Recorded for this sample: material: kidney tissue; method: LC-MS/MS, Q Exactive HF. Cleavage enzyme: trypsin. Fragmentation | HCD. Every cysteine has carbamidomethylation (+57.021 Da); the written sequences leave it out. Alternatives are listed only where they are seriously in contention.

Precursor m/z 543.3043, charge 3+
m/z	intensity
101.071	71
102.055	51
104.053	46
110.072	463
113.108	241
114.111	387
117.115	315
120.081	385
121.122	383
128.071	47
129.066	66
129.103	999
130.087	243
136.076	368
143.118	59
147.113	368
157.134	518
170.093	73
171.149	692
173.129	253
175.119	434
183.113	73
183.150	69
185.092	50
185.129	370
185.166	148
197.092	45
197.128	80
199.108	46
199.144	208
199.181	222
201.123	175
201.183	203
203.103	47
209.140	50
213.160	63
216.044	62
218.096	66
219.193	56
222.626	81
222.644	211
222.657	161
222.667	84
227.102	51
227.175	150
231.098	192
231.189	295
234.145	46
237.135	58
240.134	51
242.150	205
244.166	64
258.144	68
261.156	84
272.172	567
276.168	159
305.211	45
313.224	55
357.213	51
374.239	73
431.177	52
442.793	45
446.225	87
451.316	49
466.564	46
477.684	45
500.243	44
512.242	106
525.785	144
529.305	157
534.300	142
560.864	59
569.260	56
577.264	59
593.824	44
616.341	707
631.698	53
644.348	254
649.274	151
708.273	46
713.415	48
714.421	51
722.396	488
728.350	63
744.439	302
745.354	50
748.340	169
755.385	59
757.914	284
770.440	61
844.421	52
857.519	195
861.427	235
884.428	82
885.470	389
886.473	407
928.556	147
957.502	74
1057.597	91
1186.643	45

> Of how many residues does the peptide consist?
Residues: 16.

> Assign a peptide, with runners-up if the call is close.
{"LAGVTEEALKPTAATR": "near certain, 99%"}

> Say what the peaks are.
175.12 y1 | 276.17 y2 | 616.34 y6 | 744.44 y7 | 857.52 y8 | 928.56 y9 | 1057.60 y10 | 529.31 y10++ | 1186.64 y11 | 593.82 y11++ | 644.35 y12++ | 722.40 y14++ | 757.91 y15++ | 185.13 b2 | 242.15 b3 | 157.13 a2 | 240.13 internal-GVT-H2O | 258.14 internal-GVT | 313.22 internal-ALK | 431.18 internal-TEEA | 102.06 immonium E